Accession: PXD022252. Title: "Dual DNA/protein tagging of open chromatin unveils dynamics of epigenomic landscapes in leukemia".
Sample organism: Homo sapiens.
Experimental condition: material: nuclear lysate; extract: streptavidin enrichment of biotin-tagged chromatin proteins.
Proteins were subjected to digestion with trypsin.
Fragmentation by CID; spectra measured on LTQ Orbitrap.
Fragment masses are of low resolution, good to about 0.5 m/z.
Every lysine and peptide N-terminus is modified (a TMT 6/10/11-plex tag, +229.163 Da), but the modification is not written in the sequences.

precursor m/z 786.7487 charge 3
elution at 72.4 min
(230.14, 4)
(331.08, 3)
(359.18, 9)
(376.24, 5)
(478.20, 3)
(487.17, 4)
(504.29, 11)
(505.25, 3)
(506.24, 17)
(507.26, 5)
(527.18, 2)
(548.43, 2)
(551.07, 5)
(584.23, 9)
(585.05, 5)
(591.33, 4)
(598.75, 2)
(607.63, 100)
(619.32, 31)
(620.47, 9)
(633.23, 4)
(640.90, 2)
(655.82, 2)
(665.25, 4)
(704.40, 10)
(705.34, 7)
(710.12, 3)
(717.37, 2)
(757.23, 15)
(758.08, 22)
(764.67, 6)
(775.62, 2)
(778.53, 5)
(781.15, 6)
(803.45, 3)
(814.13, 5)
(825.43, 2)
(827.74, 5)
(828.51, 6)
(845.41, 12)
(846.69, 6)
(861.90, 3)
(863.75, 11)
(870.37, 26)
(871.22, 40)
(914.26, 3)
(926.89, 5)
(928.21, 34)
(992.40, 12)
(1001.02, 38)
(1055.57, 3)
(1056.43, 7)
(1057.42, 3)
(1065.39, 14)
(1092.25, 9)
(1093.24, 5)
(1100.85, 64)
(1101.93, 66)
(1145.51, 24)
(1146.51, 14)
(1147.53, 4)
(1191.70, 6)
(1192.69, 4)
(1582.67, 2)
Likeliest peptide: not identified
Observed mass: 2357.224 Da